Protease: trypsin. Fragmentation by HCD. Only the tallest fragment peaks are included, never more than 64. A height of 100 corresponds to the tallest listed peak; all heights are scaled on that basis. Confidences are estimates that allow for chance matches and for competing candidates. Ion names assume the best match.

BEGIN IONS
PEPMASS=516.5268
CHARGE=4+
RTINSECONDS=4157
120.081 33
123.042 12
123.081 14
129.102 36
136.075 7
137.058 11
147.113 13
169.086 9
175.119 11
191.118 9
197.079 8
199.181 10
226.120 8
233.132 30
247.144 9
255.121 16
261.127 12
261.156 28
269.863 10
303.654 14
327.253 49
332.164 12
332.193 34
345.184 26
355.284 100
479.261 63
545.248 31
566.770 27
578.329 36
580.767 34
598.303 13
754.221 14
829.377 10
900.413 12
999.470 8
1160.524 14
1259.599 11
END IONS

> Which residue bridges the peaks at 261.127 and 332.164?
The match is alanine (A): gap 71.037, residue mass 71.037.

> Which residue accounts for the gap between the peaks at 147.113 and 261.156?
Gap of 114.043 observed, consistent with residue mass 114.043 for asparagine (N).

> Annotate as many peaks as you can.
147.11: y1 +K
261.16: y2 +N
332.19: y3 +A
479.26: y4 +F
578.33: y5 +V
261.13: b2 +M[Oxidation]L
332.16: b3 +A
545.25: b9(2+)
1160.52: b10 +A
580.77: b10(2+)
1259.60: b11 +V
129.10: y1-H2O
233.13: a2
247.14: int(VF)
120.08: Imm-F

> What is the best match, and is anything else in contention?
  M[Oxidation]LAEDELRDAVLLVFANK, probability 99%

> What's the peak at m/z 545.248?
m/z 545.248 is identified as b9(2+), representing the first 9 residues (MLAEDELRD), charge 2+.